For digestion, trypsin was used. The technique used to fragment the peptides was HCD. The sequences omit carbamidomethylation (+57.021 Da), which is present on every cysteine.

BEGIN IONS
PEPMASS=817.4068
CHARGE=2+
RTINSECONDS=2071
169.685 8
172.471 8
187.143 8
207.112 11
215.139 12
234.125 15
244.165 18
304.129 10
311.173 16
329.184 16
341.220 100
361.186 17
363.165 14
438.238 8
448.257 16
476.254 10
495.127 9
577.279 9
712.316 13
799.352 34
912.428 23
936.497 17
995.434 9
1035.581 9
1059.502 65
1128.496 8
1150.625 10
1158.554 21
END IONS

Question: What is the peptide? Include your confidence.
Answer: LTNFVFLSCNYQK [0.99]

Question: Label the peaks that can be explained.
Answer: 438.238 y3; 712.316 y5; 799.352 y6; 912.428 y7; 1059.502 y8; 1158.554 y9; 215.139 b2; 329.184 b3; 476.254 b4; 311.173 b3-H2O; 187.143 a2; 448.257 a4